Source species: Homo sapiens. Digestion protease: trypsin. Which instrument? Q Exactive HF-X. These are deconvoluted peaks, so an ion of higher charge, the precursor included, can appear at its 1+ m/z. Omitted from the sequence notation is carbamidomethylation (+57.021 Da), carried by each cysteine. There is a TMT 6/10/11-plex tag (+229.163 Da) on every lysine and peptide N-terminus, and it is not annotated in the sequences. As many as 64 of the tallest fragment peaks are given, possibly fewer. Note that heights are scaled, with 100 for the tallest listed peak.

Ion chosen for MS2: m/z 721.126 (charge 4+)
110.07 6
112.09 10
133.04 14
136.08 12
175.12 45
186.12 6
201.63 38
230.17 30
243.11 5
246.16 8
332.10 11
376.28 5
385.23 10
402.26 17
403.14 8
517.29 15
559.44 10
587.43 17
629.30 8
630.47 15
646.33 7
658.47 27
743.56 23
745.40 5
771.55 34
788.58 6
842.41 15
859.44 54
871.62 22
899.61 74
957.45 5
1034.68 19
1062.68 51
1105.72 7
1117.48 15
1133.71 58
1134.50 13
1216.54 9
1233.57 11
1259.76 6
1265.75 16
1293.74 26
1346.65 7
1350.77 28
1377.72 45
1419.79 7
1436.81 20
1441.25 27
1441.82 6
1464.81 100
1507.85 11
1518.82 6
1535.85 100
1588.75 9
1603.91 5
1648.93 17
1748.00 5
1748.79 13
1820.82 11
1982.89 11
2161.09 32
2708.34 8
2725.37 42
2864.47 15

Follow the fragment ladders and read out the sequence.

The precursor at m/z 721.126, charge 4+, has a neutral mass of 2880.475 Da.

y series, reading in from the C-terminus, initial value water plus a proton (19.018):
y1 175.12: +156.10 = R
y3 402.26: +227.14 = perhaps A + R, or L/I + N, or Q + V (order unknown)
y4 517.29: +115.03 = D
y5 646.33: +129.04 = E
y6 745.40: +99.07 = V
y7 859.44: +114.04 = N
y9 1134.50: +275.06 = perhaps C(+57.02) + D (order unknown)
y10 1233.57: +99.07 = V
y11 1346.65: +113.08 = L/I
y ion 1588.75: +242.10 = perhaps N + Q (order unknown)
y ion 1748.79: +160.04 = C(+57.02)
y ion 1982.89: +234.10 = perhaps A + Y, or F + S, or H + P (order unknown)
Interval from the last y ion to the full peptide (MH+): 898.59 = a gap that this step does not resolve

With a proton (1.007) as the starting point, the b ladder from the N-terminus reads:
b1 587.43: +586.42 = K(+229.16) with the terminal +229.16
b2 658.47: +71.04 = A
b3 771.55: +113.08 = L/I
b4 899.61: +128.06 = Q
b5 1062.68: +163.07 = Y
b6 1133.71: +71.03 = A
b7 1293.74: +160.03 = C(+57.02)
b8 1350.77: +57.03 = G
b9 1464.81: +114.04 = N
b10 1535.85: +71.04 = A
b11 1648.93: +113.08 = L/I
b12 1748.00: +99.07 = V

Combined: KALQYACGNALV<gap 275.06>NVED<gap 227.14>R. These steps give only the mass of each gap. Each L may be isoleucine.

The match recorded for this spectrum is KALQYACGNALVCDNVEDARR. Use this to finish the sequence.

Gap 275.06 -> C(cam)D (275.058)
Gap 227.14 -> AR (227.138)
The whole peptide comes to 2880.474 Da, against 2880.475 measured.

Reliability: 99%
Ions assigned:
112.09  immonium R-NH3
133.04  immonium C(cam)
136.08  immonium Y
175.12  y1
201.63  y3++
230.17  intact tag
243.11  internal GNA
332.10  internal CGN
385.23  y3-NH3
402.26  y3
403.14  internal ACGN
517.29  y4
559.44  a1
587.43  b1
629.30  y5-NH3
630.47  a2
646.33  y5
658.47  b2
743.56  a3
745.40  y6
771.55  b3
842.41  y7-NH3
859.44  y7
871.62  a4
899.61  b4
957.45  y8-NH3
1034.68  a5
1062.68  b5
1105.72  a6
1117.48  y9-NH3
1133.71  b6
1134.50  y9
1216.54  y10-NH3
1233.57  y10
1265.75  a7
1293.74  b7
1346.65  y11
1350.77  b8
1436.81  a9
1441.25  prec++
1464.81  b9
1507.85  a10
1518.82  b10-NH3
1535.85  b10
1588.75  y14
1648.93  b11
1748.00  b12
1748.79  y15
1982.89  y17